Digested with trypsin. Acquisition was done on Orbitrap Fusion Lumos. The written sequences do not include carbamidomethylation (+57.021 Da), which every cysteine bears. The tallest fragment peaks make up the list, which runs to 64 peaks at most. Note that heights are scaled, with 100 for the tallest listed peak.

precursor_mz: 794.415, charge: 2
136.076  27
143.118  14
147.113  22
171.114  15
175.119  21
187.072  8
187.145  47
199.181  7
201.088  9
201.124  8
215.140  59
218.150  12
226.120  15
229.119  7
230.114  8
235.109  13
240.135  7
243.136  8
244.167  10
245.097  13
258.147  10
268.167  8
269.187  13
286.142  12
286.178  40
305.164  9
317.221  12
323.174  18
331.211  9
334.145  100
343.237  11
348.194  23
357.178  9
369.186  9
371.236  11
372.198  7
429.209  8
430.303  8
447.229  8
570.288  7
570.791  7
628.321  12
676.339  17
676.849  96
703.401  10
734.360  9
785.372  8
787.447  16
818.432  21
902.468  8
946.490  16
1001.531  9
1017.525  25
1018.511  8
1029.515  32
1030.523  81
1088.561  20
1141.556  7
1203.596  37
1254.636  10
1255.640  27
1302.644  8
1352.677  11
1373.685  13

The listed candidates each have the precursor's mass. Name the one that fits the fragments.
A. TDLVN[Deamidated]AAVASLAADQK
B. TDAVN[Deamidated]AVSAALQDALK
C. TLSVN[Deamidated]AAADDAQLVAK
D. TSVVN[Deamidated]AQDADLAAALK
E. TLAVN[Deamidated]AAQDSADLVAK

Choose E, TLAVN[Deamidated]AAQDSADLVAK. Compare the matched b and y ions: 1 for A, 1 for B, 7 for C, 1 for D and 14 for E.

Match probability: 99%
Peaks accounted for: y1 at 147.11, y2 at 218.15, y3 at 317.22, y4 at 430.30, y7 at 703.40, y8 at 818.43, y9 at 946.49, y10 at 1017.53, y11 at 1088.56, y12 at 1203.60, y13 at 1302.64, y14 at 1373.69, b2 at 215.14, b3 at 286.18, y2-NH3 at 201.12, b3-H2O at 268.17, b14-H2O at 1352.68, a2 at 187.15, AVN[Deamidated] internal at 286.14, AVN[Deamidated]A internal at 357.18